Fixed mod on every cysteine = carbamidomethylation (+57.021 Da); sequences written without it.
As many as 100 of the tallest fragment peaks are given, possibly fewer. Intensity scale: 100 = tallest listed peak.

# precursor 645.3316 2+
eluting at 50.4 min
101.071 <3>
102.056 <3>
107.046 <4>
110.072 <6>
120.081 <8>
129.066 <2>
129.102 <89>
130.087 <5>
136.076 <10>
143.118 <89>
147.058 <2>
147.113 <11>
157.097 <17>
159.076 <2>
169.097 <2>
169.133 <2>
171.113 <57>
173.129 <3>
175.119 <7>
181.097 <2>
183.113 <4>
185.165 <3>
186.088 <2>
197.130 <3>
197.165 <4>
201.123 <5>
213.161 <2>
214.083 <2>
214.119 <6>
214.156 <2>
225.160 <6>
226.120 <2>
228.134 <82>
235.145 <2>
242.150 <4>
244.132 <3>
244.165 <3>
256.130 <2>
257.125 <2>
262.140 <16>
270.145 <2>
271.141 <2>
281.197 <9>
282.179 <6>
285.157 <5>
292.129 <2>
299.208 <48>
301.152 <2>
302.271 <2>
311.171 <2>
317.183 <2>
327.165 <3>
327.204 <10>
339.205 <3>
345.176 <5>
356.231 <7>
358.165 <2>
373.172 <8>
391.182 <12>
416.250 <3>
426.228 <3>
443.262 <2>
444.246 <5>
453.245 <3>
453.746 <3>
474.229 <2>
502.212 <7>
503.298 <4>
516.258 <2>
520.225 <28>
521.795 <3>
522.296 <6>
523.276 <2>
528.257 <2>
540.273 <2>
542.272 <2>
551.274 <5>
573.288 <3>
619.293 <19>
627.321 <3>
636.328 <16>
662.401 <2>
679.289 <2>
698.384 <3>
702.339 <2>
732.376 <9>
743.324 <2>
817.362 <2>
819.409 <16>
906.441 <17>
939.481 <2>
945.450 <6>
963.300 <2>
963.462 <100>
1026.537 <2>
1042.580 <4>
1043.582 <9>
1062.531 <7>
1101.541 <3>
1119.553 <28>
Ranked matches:
1. GLGVGSSLVEEDK [99%]
PTMs: none | Elemental formula: C54H92N14O22 | Calculated mass: 1288.6511 Da | Precursor mass error: -1.9 ppm | Explained intensity: 78% | Cleavages seen: 11 of 12 | Source protein: Phosphoglycerate kinase (Esi_0151_0005, D8LFP9) | Organism: Ectocarpus siliculosus | Observed mass: 1288.649 Da | Residues the ladder does not order: G1-L2
Peak identities:
| m/z | ion |
|---|---|
| 147.113 | y(1) |
| 262.140 | y(2) |
| 391.182 | y(3) |
| 520.225 | y(4) |
| 619.293 | y(5) |
| 732.376 | y(6) |
| 819.409 | y(7) |
| 906.441 | y(8) |
| 963.462 | y(9) |
| 1062.531 | y(10) |
| 1119.553 | y(11) |
| 171.113 | b(2) |
| 228.134 | b(3) |
| 327.204 | b(4) |
| 129.102 | y(1)-H2O |
| 130.087 | y(1)-NH3 |
| 244.132 | y(2)-H2O |
| 373.172 | y(3)-H2O |
| 502.212 | y(4)-H2O |
| 945.450 | y(9)-H2O |
| 1101.541 | y(11)-H2O |
| 551.274 | y(11)-H2O 2+ |
| 453.245 | b(6)-H2O |
| 540.273 | b(7)-H2O |
| 143.118 | a(2) |
| 299.208 | a(4) |
| 636.328 | prec-H2O 2+ |
| 157.097 | internal GV |
| 173.129 | internal SL-CO |
| 183.113 | internal SL-H2O |
| 185.165 | internal LV-CO |
| 201.123 | internal SL |
| 213.161 | internal LV |
| 214.119 | internal GVG |
| 301.152 | internal GVGS |
| 345.176 | internal GSSL |
| 102.056 | E immonium |

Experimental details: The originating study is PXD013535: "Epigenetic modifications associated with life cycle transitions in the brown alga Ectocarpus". In terms of species, the sample is from Ectocarpus siliculosus. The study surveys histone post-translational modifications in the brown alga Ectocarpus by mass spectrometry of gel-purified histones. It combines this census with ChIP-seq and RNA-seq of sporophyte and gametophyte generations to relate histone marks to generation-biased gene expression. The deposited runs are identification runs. Recorded for this sample: strain: Ec32; material: histones from isolated nuclei; extract: acid-extracted histones, SDS-PAGE gel band, protease digest. Proteins were digested with trypsin. The instrument in this experiment was Q Exactive HF-X; ions were fragmented by HCD.